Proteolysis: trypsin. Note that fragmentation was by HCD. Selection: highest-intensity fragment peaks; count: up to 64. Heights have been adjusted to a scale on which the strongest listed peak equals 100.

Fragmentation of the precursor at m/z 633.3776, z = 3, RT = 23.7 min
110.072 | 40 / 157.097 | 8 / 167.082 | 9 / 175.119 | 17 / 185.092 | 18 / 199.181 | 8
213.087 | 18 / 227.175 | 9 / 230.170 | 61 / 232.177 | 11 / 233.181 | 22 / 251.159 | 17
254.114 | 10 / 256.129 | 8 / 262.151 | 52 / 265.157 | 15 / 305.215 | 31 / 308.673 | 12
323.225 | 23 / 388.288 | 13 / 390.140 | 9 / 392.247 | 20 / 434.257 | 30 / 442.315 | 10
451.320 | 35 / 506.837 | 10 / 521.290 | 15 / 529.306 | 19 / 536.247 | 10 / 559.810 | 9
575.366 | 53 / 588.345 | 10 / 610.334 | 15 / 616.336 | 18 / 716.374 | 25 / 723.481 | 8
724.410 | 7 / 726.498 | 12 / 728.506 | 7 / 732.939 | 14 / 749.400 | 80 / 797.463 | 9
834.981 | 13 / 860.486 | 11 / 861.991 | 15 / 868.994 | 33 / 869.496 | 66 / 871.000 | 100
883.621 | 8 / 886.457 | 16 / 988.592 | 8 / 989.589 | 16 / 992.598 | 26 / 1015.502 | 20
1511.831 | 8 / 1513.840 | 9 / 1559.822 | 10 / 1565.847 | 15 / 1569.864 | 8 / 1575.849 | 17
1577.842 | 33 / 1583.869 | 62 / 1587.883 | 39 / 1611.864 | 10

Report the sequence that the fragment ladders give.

The neutral mass calculated from the precursor m/z 633.3776 and charge 3+ is 1897.111 Da.

b series, reading in from the N-terminus, initial value a proton (1.007):
b1 434.257: +433.250 = E with the terminal +304.21
b2 521.290: +87.033 = S
b4 749.400: +228.110 = tentatively D + L/I, or E + V, or M + P, order unknown
b5 886.457: +137.057 = H
b6 1015.502: +129.045 = E
Delta (MH+ - H2O - last b): 864.61 = possibly K(+304.21) + K(+304.21)

That gives (+304.21)-ES(228.110 Da)HE(864.61 Da); these steps do not settle the rest.

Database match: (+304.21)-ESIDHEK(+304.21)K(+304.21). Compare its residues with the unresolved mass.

ID weighs 228.111, for the gap of 228.110.
K(+304.21)K(+304.21) weighs 864.604, for the gap of 864.61.
Total: 1897.109 Da calculated, 1897.111 Da from the precursor.

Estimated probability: 99%
Peaks accounted for:
110.07,imm(H)
305.22,whole tag
434.26,b(1)
442.32,y(2)^2
451.32,y(1)
506.84,y(3)^2
521.29,b(2)
575.37,y(4)^2
724.41,b(7)^2
732.94,y(7)^2
749.40,b(4)
883.62,y(2)
886.46,b(5)
1015.50,b(6)